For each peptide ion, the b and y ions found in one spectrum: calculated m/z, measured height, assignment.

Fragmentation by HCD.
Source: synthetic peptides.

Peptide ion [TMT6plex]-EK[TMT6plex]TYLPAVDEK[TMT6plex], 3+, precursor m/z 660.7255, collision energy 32
[358.739, 2] "b2²⁺"; [376.276, 33] "y1"; [409.263, 7] "b3²⁺"
[444.255, 17] "y6²⁺"; [490.794, 44] "b4²⁺"; [500.797, 2] "y7²⁺"
[505.318, 22] "y2"; [547.337, 100] "b5²⁺"; [595.863, 7] "b6²⁺"
[620.345, 19] "y3"; [631.381, 27] "b7²⁺"; [680.916, 12] "b8²⁺"
[719.414, 13] "y4"; [738.429, 18] "b9²⁺"; [790.451, 7] "y5"
[802.950, 5] "b10²⁺"; [811.482, 4] "y10²⁺"; [887.504, 44] "y6"
[1000.588, 5] "y7"; [1093.666, 10] "b5"; [1163.651, 5] "y8"

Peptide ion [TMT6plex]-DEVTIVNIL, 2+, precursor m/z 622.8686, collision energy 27
[132.102, 2] "y1"; [245.186, 20] "y2"; [359.229, 6] "y3"
[458.297, 2] "y4"; [573.308, 10] "b3"; [674.356, 37] "b4"
[787.440, 100] "b5"; [886.508, 56] "b6"; [1000.551, 100] "b7"
[1113.635, 2] "b8"

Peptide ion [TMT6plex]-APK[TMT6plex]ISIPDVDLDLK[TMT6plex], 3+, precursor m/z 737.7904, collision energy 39
[301.207, 31] "b1"; [376.276, 40] "y1"; [378.263, 9] "b3²⁺"
[434.805, 17] "b4²⁺"; [478.321, 100] "b5²⁺"; [489.360, 63] "y2"
[534.863, 55] "b6²⁺"; [572.327, 5] "y8²⁺"; [583.389, 2] "b7²⁺"
[604.387, 24] "y3"; [628.869, 4] "y9²⁺"; [640.903, 57] "b8²⁺"
[690.437, 5] "b9²⁺"; [717.471, 27] "y4"; [728.927, 2] "y11²⁺"
[747.950, 22] "b10²⁺"; [755.518, 3] "b3"; [804.492, 4] "b11²⁺"
[832.498, 16] "y5"; [862.006, 18] "b12²⁺"; [868.602, 4] "b4"
[918.548, 3] "b13²⁺"; [931.566, 16] "y6"; [955.634, 11] "b5"
[956.082, 13] "y13²⁺"; [1046.593, 4] "y7"; [1068.718, 7] "b6"
[1143.646, 30] "y8"; [1256.730, 2] "y9"; [1343.762, 2] "y10"

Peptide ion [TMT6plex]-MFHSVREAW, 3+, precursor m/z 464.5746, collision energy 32
[205.097, 10] "y1"; [276.134, 2] "y2"; [323.173, 14] "b3²⁺"
[361.211, 35] "b1"; [366.689, 8] "b4²⁺"; [416.223, 2] "b5²⁺"
[442.722, 5] "y7²⁺"; [494.273, 6] "b6²⁺"; [508.279, 96] "b2"
[558.795, 16] "b7²⁺"; [594.313, 17] "b8²⁺"; [645.338, 5] "b3"
[660.346, 25] "y5"; [747.378, 100] "y6"; [884.437, 6] "y7"
[1031.506, 2] "y8"

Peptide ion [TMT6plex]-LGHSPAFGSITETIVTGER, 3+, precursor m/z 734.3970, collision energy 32
[175.119, 37] "y1"; [269.171, 9] "b3²⁺"; [312.687, 24] "b4²⁺"
[343.254, 31] "b1"; [361.213, 12] "b5²⁺"; [396.732, 85] "b6²⁺"
[400.276, 7] "b2"; [462.231, 21] "y4"; [470.266, 20] "b7²⁺"
[498.777, 33] "b8²⁺"; [537.335, 22] "b3"; [542.293, 39] "b9²⁺"
[561.299, 33] "y5"; [598.835, 8] "b10²⁺"; [624.367, 66] "b4"
[649.359, 9] "b11²⁺"; [674.383, 22] "y6"; [775.431, 52] "y7"
[792.457, 20] "b6"; [904.473, 38] "y8"; [939.525, 10] "b7"
[1005.521, 100] "y9"; [1014.036, 11] "b18²⁺"; [1083.578, 14] "b9"
[1118.605, 20] "y10"; [1205.637, 19] "y11"; [1262.659, 38] "y12"
[1409.727, 14] "y13"

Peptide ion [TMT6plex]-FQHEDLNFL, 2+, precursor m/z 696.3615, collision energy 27
[279.170, 6] "y2"; [386.203, 3] "b4²⁺"; [393.213, 2] "y3"
[443.716, 20] "b5²⁺"; [444.217, 6] "y7²⁺"; [500.258, 20] "b6²⁺"
[505.297, 2] "b2"; [557.280, 100] "b7²⁺"; [630.814, 47] "b8²⁺"
[642.356, 4] "b3"; [771.399, 3] "b4"; [886.426, 3] "b5"
[887.426, 1] "y7"; [999.510, 4] "b6"; [1113.553, 3] "b7"

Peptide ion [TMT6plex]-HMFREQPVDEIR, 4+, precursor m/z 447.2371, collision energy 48
[175.119, 87] "y1"; [184.118, 21] "b1²⁺"; [249.638, 3] "b2²⁺"
[267.818, 7] "b4³⁺"; [288.203, 91] "y2"; [310.832, 4] "b5³⁺"
[323.173, 2] "b3²⁺"; [353.518, 2] "b6³⁺"; [367.229, 100] "b1"
[401.223, 48] "b4²⁺"; [417.246, 37] "y3"; [457.234, 4] "b9³⁺"
[465.745, 30] "b5²⁺"; [498.270, 35] "b2"; [529.774, 24] "b6²⁺"
[532.273, 48] "y4"; [631.341, 6] "y5"; [645.338, 12] "b3"

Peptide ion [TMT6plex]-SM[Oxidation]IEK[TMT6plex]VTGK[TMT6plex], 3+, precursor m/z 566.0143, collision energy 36
[317.202, 40] "b1"; [376.276, 20] "y1"; [433.297, 60] "y2"
[464.238, 10] "b2"; [495.839, 80] "y5²⁺"; [532.315, 20] "b5²⁺"
[534.345, 100] "y3"; [560.361, 60] "y6²⁺"; [581.849, 20] "b6²⁺"
[616.903, 50] "y7²⁺"; [633.413, 50] "y4"; [690.420, 10] "y8²⁺"
[706.364, 10] "b4"

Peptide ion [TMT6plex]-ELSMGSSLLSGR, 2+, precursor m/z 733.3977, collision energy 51
[175.119, 51] "y1"; [232.140, 15] "y2"; [319.172, 12] "y3"
[359.213, 100] "b1"; [432.257, 7] "y4"; [472.297, 42] "b2"
[559.329, 63] "b3"; [690.369, 23] "b4"; [747.391, 30] "b5"
[776.426, 4] "y8"; [834.423, 22] "b6"; [921.455, 8] "b7"

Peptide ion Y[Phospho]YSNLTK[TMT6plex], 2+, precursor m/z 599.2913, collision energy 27
[376.276, 40] "y1"; [396.245, 8] "y5²⁺"; [407.100, 31] "b2"
[477.323, 100] "y2"; [477.777, 3] "y6²⁺"; [494.132, 13] "b3"
[590.407, 32] "y3"; [608.175, 9] "b4"; [704.450, 25] "y4"
[721.259, 18] "b5"; [791.482, 38] "y5"; [822.307, 3] "b6"

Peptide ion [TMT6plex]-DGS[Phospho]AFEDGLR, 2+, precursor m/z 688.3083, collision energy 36
[175.119, 58] "y1"; [288.203, 5] "y2"; [345.224, 100] "y3"
[402.219, 9] "b2"; [460.251, 13] "y4"; [589.294, 4] "y5"
[736.362, 4] "y6"; [807.400, 5] "y7"

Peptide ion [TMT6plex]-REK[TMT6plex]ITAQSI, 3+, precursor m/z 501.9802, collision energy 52
[132.102, 100] "y1"; [193.639, 16] "b1²⁺"; [219.134, 37] "y2"
[258.161, 14] "b2²⁺"; [386.271, 36] "b1"; [436.790, 26] "b3²⁺"
[493.332, 16] "b4²⁺"; [515.314, 69] "b2"; [543.855, 32] "b5²⁺"
[579.374, 14] "b6²⁺"; [643.403, 4] "b7²⁺"; [872.572, 3] "b3"

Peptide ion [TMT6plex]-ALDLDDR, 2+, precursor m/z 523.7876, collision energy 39
[175.119, 53] "y1"; [290.146, 100] "y2"; [301.207, 16] "b1"
[405.173, 2] "y3"; [414.291, 8] "b2"; [518.257, 15] "y4"
[529.318, 39] "b3"; [633.284, 2] "y5"; [642.402, 6] "b4"
[746.368, 2] "y6"; [757.429, 27] "b5"; [872.456, 7] "b6"

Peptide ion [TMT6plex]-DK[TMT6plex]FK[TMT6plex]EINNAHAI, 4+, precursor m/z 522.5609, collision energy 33
[132.102, 2] "y1"; [203.139, 6] "y2"; [340.198, 4] "y3"
[402.932, 1] "b4³⁺"; [445.946, 5] "b5³⁺"; [483.641, 3] "b6³⁺"
[521.655, 12] "b7³⁺"; [559.669, 49] "b8³⁺"; [583.349, 100] "b9³⁺"
[629.035, 7] "b10³⁺"; [652.714, 1] "b11³⁺"; [839.001, 2] "b8²⁺"
[874.519, 5] "b9²⁺"